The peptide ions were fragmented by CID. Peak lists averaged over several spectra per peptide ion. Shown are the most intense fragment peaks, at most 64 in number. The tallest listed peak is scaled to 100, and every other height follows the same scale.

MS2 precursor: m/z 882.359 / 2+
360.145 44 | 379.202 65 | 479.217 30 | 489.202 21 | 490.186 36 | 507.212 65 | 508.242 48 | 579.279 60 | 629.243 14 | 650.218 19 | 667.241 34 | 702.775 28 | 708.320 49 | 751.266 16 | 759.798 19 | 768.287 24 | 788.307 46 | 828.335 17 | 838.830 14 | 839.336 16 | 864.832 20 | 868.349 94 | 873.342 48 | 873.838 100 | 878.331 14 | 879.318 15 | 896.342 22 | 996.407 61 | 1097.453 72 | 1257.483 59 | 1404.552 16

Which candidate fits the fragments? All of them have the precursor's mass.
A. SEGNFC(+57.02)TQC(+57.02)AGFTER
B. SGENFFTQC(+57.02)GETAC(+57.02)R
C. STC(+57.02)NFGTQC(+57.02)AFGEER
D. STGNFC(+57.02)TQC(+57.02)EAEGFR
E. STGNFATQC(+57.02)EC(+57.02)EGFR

D, which is STGNFC(+57.02)TQC(+57.02)EAEGFR.

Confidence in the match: 99%
Assignments:
b4	360.145
y3	379.202
a5	479.217
b5-H2O	489.202
b5-NH3	490.186
b5	507.212
y4	508.242
y5	579.279
y10^2	629.243
b6-NH3	650.218
b6	667.241
y11^2	702.775
y6	708.320
b7-NH3	751.266
y12^2	759.798
b7	768.287
y13^2	788.307
y14^2	838.830
y14^2 M+1	839.336
y7	868.349
parent-H2O^2	873.342
parent-NH3^2	873.838
b8-H2O	878.331
b8-NH3	879.318
b8	896.342
y8	996.407
y9	1097.453
y10	1257.483
y11	1404.552